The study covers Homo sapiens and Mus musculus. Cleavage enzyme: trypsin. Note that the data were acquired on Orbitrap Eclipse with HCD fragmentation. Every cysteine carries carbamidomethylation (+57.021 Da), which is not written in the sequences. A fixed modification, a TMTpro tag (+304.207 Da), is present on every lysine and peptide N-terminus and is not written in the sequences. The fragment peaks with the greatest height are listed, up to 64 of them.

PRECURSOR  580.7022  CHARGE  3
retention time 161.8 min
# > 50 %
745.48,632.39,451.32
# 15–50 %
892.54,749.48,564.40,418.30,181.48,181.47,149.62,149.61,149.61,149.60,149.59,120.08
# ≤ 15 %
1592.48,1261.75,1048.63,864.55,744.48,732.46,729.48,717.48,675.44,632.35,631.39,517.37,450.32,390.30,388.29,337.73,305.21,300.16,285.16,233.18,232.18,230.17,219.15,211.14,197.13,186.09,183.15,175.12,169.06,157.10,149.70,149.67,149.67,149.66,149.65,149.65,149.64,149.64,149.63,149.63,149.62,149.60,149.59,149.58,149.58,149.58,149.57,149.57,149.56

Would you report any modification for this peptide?
No modifications to list.

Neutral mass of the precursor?
Mass (neutral) 1739.085 Da, computed as (m/z − 1.00728) × 3.

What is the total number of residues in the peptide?
Peptide length = 10 residues.

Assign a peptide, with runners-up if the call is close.
#1 IVDLFVGQLK (prob. 99%)

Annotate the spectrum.
imm(F): 120.08
internal VG: 157.10
internal GQ: 186.09
internal VGQ: 285.16
cleaved tag: 305.21
a1: 390.30
b1: 418.30
y1: 451.32
b2: 517.37
y2: 564.40
b3: 632.39
y3-NH3: 675.44
a4: 717.48
y4-NH3: 732.46
b4: 745.48
y4: 749.48
a5: 864.55
b5: 892.54
b7: 1048.63

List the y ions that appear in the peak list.
y1, y2 and y4.

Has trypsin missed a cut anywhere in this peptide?
It has none.

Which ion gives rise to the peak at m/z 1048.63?
At m/z 1048.63: b7, corresponding to the first 7 residues (IVDLFVG), charge 1+.